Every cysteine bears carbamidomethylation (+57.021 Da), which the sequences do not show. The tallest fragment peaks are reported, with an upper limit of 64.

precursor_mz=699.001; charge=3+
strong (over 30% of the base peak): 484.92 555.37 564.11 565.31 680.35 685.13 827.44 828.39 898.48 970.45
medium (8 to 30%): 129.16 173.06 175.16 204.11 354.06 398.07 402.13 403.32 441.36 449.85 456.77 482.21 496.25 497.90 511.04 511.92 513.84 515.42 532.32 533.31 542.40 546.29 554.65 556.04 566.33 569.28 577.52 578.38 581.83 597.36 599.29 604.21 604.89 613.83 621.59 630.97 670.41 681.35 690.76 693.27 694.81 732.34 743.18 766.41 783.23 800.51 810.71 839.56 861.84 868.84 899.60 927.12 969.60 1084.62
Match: [+43.0058]-SLDHTKTNADAAFDYVQR
Confidence in the match: 75%
Observed mass: 2093.981 Da
Annotation:
y1	175.16
y3	402.13
y7++	449.85
b4	496.25
b10++	564.11
y4	565.31
y4 13C	566.33
a5 or y10-H2O++	569.28
y10++	578.38
b5	597.36
b11++	599.29
y5	680.35
y5 13C	681.35
precursor-H2O+++	693.27
y14++	800.51
y6	827.44
y6 13C	828.39
y7	898.48
y7 13C	899.60
y8	969.60
y9	1084.62

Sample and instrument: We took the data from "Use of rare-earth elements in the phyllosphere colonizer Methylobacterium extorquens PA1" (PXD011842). Sample species: Methylorubrum extorquens PA1. For digestion, trypsin was used. Tandem mass spectra were obtained on Orbitrap Fusion by means of HCD fragmentation. Fragment m/z values are accurate only to about 0.5.